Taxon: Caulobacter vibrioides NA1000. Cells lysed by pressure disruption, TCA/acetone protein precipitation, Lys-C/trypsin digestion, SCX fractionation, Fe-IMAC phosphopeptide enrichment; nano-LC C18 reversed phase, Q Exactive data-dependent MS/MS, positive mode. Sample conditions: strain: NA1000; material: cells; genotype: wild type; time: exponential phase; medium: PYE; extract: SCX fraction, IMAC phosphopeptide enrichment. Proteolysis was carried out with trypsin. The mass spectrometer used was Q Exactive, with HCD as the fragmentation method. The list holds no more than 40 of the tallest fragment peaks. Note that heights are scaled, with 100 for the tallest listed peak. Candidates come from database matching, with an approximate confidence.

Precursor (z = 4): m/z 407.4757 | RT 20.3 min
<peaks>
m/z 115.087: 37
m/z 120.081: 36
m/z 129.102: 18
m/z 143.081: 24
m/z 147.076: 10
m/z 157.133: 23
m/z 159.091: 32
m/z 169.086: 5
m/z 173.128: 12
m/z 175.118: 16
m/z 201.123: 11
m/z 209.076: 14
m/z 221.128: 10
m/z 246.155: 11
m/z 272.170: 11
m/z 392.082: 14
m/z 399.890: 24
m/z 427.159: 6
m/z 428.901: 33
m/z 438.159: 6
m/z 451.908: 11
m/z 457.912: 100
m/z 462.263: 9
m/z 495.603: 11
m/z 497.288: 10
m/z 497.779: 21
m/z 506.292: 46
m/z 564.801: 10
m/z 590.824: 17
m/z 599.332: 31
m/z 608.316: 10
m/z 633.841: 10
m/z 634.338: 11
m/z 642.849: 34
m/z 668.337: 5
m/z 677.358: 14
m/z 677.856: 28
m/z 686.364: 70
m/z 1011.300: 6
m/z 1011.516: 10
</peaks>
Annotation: 457.91: y12+++ | 686.36: y12++ | 506.29: y9++ | 115.09: a2 | 642.85: y11++ | 428.90: y11+++ | 159.09: Imm-W | 599.33: y10++ | 677.86: y12-NH3++ | 399.89: y10+++ | 143.08: b2 | 497.78: y9-NH3++ | 590.82: y10-NH3++ | 175.12: y1 | 677.36: y12-H2O++ | 173.13: IS-CO internal | 634.34: y11-NH3++ | 272.17: y2 | 201.12: IS internal | 495.60: y13+++ | 633.84: y11-H2O++ | 497.29: y9-H2O++ | 462.26: y8-NH3++
Suggested sequence: AAISSWAALRGDRPR
ID confidence: 0.99
PTMs: none; Elemental formula: C70H115N25O20; Calculated mass: 1625.8750 Da; Error: -0.8 ppm; Intensity explained: 75%; Bond coverage: 7 of 14; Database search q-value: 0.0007; Source protein: NAD-specific glutamate dehydrogenase GdhZ (gdhZ, A0A0H3C571); Observed mass: 1625.874 Da